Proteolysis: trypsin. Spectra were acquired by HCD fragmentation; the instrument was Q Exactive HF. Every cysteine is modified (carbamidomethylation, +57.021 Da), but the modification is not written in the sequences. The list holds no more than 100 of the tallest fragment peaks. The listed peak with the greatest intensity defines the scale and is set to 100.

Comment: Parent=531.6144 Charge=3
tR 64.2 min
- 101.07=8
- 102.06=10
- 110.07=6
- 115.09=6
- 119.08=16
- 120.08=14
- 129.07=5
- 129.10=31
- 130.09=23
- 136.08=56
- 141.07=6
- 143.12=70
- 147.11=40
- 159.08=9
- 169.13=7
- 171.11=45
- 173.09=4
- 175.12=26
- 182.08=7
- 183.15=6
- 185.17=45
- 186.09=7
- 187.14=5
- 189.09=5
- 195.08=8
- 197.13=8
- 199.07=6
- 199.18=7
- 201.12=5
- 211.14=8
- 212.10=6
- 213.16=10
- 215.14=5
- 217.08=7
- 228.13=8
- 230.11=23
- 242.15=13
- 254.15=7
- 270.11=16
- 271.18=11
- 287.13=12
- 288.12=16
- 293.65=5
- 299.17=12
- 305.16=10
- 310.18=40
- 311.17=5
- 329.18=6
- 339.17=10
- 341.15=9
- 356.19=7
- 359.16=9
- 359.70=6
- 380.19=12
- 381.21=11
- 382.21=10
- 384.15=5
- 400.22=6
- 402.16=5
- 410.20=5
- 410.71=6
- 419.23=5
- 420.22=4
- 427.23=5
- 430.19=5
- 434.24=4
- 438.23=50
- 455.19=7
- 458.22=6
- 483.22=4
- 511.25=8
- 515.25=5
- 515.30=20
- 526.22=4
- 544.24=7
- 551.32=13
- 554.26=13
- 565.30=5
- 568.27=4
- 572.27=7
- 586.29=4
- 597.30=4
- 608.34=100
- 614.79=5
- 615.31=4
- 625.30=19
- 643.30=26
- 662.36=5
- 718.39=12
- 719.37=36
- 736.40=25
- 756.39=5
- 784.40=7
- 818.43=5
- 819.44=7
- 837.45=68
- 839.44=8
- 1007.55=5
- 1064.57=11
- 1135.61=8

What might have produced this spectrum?
VAASEAGGITQGIGAYK [firm, 99%]

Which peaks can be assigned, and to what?
y1	147.11
y2	310.18
y3	381.21
y4	438.23
y5	551.32
y6	608.34
y7	736.40
y8	837.45
y8²⁺	419.23
y10	1007.55
y11	1064.57
y12	1135.61
b2	171.11
b3	242.15
b4	329.18
b5	458.22
b7	586.29
b8	643.30
b9	756.39
y1-H2O	129.10
y1-NH3	130.09
y7-NH3	719.37
y8-H2O	819.44
y8-NH3²⁺	410.71
b4-H2O	311.17
b6-H2O	511.25
b7-H2O	568.27
b8-H2O	625.30
a2	143.12
a8	615.31
internal AG	129.07
internal AS-H2O	141.07
internal AS	159.08
internal QG	186.09
internal IT-CO	187.14
internal SE-CO	189.09
internal IT-H2O	197.13
internal SE-H2O	199.07
internal TQ-H2O	212.10
internal IT	215.14
internal SE	217.08
internal GGI	228.13
internal TQ	230.11
internal ASE-H2O	270.11
internal TQG	287.13
internal ASE	288.12
internal QGI	299.17
internal QGIG	356.19
internal AASE	359.16
internal GITQ	400.22
immonium Q	101.07
immonium E	102.06
immonium Y	136.08

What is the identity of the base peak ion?
m/z 608.34 corresponds to y6, i.e. the last 6 residues (GIGAYK), charge 1+.